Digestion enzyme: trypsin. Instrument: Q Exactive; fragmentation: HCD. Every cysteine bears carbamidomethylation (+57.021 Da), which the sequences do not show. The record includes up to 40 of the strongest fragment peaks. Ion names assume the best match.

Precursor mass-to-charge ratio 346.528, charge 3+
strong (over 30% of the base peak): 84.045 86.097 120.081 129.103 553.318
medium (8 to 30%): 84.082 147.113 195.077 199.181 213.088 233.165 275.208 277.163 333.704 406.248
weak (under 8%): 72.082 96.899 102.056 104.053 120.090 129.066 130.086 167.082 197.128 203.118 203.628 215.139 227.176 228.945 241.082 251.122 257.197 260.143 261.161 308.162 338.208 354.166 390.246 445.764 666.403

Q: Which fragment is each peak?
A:
147.113: y1 +K
275.208: y2 +K
406.248: y3 +M
203.628: y3²⁺
553.318: y4 +F
277.163: y4²⁺
666.403: y5 +L
333.704: y5²⁺
390.246: y6²⁺ +L
129.103: y1-H2O
130.086: y1-NH3
257.197: y2-H2O
445.764: y7-H2O²⁺
241.082: b2-H2O
354.166: b3-H2O
102.056: a1
199.181: internal LL-CO
227.176: internal LL
233.165: internal LF-CO
260.143: internal MK
261.161: internal LF
84.045: immonium E-H2O
84.082: immonium K-NH3
86.097: immonium L/I
104.053: immonium M
120.081: immonium F

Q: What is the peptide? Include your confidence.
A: {"EELLFMKK": 0.99}

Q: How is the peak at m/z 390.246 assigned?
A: m/z 390.246 is due to y6²⁺, that is, the last 6 residues (LLFMKK), charge 2+.